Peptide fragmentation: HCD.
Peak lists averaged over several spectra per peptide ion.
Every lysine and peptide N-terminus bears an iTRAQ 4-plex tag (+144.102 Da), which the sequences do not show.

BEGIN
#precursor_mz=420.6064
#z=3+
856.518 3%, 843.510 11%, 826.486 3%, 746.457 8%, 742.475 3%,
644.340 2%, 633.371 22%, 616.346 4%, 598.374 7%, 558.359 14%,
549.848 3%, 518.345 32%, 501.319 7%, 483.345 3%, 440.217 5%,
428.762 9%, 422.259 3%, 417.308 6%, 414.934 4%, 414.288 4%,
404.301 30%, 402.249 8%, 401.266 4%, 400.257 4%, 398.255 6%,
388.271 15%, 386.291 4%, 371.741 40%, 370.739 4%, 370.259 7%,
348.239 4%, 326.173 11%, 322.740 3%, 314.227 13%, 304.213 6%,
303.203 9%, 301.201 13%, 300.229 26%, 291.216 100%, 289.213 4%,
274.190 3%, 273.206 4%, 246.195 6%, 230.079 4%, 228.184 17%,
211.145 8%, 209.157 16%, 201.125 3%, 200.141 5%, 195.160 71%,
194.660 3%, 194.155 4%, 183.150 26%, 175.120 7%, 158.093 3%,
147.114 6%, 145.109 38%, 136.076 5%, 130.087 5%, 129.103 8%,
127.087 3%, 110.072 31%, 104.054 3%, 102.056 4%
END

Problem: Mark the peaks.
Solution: 291.216 (y1), 404.301 (y2), 518.345 (y3), 633.371 (y4), 746.457 (y5), 843.510 (y6), 422.259 (y6++), 417.308 (b1), 209.157 (b1++), 314.227 (b3++), 742.475 (b4), 371.741 (b4++), 856.518 (b5), 428.762 (b5++), 273.206 (y1-H2O), 274.190 (y1-NH3), 386.291 (y2-H2O), 501.319 (y3-NH3), 616.346 (y4-NH3), 826.486 (y6-NH3), 414.934 (parent-NH3+++), 183.150 (internal PL-CO), 211.145 (internal PL), 230.079 (internal DN), 326.173 (internal PLD), 440.217 (internal PLDN), 145.109 (tag ion)

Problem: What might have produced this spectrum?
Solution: KPLDNIK (0.99)

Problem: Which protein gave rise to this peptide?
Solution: Merozoite surface protein 1 (MSP1, Q8I0U8), residues 241 to 247.